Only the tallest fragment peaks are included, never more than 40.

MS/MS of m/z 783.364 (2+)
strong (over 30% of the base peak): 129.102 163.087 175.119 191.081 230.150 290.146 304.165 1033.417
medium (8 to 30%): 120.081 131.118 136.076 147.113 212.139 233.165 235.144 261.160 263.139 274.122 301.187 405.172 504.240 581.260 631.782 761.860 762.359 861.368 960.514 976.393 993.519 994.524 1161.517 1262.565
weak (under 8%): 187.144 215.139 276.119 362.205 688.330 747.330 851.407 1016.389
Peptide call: (+43.01)-FLTKGDNNEVDDR - 99%
Calculated mass: 1564.7118 Da
Matched intensity: 68%
Cleavages seen: 11 of 12
Organism: Homo sapiens
Neutral mass: 1564.713 Da
What each peak is: imm. F = 120.081 | a1 = 163.087 | y1 = 175.119 | LT-28 internal = 187.144 | b1 = 191.081 | TK-18 internal = 212.139 | LT internal = 215.139 | TK internal = 230.150 | y2 = 290.146 | b2 = 304.165 | y3 = 405.172 | y4 = 504.240 | y10^2+ = 581.260 | y11^2+ = 631.782 | y12^2+ = 688.330 | y6 = 747.330 | y7 = 861.368 | y8 = 976.393 | y9-17 = 1016.389 | y9 = 1033.417 | y10 = 1161.517 | y11 = 1262.565

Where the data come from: The analysed material came from Homo sapiens. Digestion protease: trypsin. Fragmentation | HCD.